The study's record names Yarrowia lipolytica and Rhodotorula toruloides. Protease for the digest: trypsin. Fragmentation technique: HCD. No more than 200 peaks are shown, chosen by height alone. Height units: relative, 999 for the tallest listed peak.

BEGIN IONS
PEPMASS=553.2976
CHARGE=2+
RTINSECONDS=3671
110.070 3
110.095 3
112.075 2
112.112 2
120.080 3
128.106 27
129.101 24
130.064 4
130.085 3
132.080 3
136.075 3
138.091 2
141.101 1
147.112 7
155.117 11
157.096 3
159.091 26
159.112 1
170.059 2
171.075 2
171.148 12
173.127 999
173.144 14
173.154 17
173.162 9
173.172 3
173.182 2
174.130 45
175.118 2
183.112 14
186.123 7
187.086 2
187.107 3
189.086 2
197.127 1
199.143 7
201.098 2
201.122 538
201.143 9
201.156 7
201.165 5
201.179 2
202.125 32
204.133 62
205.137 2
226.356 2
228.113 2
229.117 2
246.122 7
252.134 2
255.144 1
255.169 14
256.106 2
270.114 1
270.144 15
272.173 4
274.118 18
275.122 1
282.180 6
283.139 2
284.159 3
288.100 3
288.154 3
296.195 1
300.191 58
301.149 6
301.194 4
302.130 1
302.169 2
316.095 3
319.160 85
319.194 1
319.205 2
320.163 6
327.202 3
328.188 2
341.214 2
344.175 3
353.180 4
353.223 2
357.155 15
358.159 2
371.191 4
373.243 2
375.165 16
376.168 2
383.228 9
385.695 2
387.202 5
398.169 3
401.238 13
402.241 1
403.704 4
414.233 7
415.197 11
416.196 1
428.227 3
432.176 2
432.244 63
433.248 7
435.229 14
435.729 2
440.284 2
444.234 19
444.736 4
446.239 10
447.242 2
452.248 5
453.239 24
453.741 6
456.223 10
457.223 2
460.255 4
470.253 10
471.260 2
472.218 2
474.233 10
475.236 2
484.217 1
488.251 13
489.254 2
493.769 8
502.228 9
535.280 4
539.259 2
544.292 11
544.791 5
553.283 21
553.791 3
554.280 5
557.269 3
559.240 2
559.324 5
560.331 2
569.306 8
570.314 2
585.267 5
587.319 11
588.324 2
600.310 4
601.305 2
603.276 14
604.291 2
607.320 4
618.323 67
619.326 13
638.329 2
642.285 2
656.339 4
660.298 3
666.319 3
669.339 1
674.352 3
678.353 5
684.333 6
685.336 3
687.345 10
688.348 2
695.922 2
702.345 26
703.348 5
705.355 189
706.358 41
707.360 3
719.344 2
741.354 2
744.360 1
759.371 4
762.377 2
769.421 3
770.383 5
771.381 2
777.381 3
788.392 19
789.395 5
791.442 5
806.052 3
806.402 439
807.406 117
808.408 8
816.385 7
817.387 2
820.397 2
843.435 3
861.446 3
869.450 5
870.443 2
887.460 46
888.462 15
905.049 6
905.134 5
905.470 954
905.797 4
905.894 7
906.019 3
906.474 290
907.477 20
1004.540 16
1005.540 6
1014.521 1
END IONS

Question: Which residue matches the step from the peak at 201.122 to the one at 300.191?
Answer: The gap comes to 99.069. The residue that fits is valine (V), residue mass 99.068.

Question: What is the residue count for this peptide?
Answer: Residue count: 10.

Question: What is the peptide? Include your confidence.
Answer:
1. TVVTSWLDGK (99%)

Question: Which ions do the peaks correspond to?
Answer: y1-H2O at 129.101, y1-NH3 at 130.085, y1 at 147.112, immonium W at 159.091, internal TS-H2O at 171.075, internal VV-CO at 171.148, a2 at 173.127, b2-H2O at 183.112, y2-H2O at 186.123, y2-NH3 at 187.107, internal TS at 189.086, internal VV at 199.143, b2 at 201.122, y2 at 204.133, y2 iso1 at 205.137, internal LD at 229.117, internal SW-CO at 246.122, internal SW-H2O at 256.106, internal VTS-H2O at 270.144, internal SW at 274.118, internal SW iso1 at 275.122, b3-H2O at 282.180, internal VTS at 288.154, b3 at 300.191, y3-H2O at 301.149, b3 iso1 at 301.194, y3-NH3 at 302.130, y3 at 319.160, y3 iso1 at 320.163, y6-H2O++ at 344.175, y6++ at 353.180, internal TSW-H2O at 357.155, internal TSW-H2O iso1 at 358.159, a4 at 373.243, internal TSW at 375.165, internal TSW iso1 at 376.168, b4-H2O at 383.228, internal SWL at 387.202, b4 at 401.238, b4 iso1 at 402.241, y7++ at 403.704, y4-H2O at 414.233, internal WLD at 415.197, y4 at 432.244, y4 iso1 at 433.248, y8-H2O++ at 444.234, y8-H2O++ iso1 at 444.736, y8++ at 453.239, y8++ iso1 at 453.741, internal WLDG at 472.218, internal VTSW at 474.233, internal VTSW iso1 at 475.236, internal TSWL at 488.251, internal TSWL iso1 at 489.254, y9-H2O++ at 493.769, internal SWLD at 502.228, p-H2O++ at 544.292, p-H2O++ iso1 at 544.791, y5-H2O at 600.310, y5 at 618.323, y5 iso1 at 619.326, b6-H2O at 656.339, b6 at 674.352, y6-H2O at 687.345, y6-H2O iso1 at 688.348, y6 at 705.355, y6 iso1 at 706.358, y6 iso2 at 707.360, b7-H2O at 769.421, y7-H2O at 788.392, y7-H2O iso1 at 789.395, y7 at 806.402, y7 iso1 at 807.406, y7 iso2 at 808.408, y8-H2O at 887.460, y8-H2O iso1 at 888.462, y8 at 905.470, y9 at 1004.540, y9 iso1 at 1005.540

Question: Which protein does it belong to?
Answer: Peptidyl-prolyl cis-trans isomerase B (CPR2, Q6C4W6, Yarrowia lipolytica), residues 144 to 153; number of other genes with the same peptide: 3.

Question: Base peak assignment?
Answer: m/z 173.127, ion a2, the first 2 residues (TV), charge 1+, minus CO.

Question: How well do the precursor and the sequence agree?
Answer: Calc. m/z 553.2980, error -0.8 ppm.

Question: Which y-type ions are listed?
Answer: y1, y2, y3, y4, y5, y6, y7, y8 and y9.